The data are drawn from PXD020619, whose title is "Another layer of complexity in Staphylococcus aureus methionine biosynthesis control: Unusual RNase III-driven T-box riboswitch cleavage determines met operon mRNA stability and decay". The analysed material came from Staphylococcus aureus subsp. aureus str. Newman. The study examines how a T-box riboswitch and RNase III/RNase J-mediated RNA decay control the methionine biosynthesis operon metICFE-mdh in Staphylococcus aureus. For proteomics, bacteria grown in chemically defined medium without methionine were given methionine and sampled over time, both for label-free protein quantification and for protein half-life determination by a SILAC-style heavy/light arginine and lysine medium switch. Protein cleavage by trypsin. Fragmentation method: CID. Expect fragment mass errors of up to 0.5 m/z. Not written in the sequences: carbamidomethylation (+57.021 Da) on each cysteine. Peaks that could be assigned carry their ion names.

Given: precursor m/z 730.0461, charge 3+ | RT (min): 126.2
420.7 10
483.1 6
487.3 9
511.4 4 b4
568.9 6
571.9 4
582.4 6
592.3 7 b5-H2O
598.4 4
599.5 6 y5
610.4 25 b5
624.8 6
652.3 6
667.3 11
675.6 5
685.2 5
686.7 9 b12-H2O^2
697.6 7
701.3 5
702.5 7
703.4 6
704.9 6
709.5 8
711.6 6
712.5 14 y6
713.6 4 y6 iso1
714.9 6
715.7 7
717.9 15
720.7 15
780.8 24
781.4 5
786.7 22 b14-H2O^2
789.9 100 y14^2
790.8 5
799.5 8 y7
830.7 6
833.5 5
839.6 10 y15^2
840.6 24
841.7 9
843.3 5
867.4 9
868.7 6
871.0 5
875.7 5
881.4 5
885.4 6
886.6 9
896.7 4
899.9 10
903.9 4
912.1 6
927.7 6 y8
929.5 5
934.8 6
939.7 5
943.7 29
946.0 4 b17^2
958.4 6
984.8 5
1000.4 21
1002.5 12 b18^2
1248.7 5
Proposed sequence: TDFFVPNNVQVQSLTEAIR[+10.0083]
Certainty: strong
PTMs: a heavy SILAC label on R19 | Molecular formula: C91[13C]6H152N22[15N]4O31 | Calculated monoisotopic mass: 2187.1200 Da | Error: -1.6 ppm | Share of listed intensity explained: 37% | Bond coverage: 8 of 18 | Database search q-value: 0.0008